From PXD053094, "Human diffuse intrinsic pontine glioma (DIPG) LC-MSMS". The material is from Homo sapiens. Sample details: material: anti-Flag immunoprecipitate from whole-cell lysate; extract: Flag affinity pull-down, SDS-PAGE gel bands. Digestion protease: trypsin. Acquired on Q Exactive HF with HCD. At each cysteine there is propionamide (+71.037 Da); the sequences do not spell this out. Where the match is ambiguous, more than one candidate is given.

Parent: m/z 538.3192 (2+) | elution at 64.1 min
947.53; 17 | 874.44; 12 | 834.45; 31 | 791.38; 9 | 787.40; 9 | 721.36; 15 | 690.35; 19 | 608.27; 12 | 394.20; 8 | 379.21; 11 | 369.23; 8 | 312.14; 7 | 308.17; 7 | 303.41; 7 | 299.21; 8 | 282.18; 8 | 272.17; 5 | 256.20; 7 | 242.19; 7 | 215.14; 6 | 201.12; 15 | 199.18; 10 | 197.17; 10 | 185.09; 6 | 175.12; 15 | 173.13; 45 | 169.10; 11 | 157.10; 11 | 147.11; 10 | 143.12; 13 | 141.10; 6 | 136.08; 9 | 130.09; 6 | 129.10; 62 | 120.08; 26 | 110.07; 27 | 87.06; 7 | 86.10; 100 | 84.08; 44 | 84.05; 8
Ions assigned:
y1: 175.12
y3: 379.21
y5: 608.27
y6: 721.36
y7: 834.45
y8: 947.53
b2: 242.19
imm. K-NH3: 84.08
imm. L/I: 86.10
imm. N: 87.06
imm. F: 120.08
Hits:
1. KLLINDFGR, almost certain
Modifications: none; Theoretical neutral mass: 1074.6186 Da; Protein: Histone RNA hairpin-binding protein (SLBP, Q14493); Position in protein: 98-106; Organism: Homo sapiens; Measured neutral mass: 1074.624 Da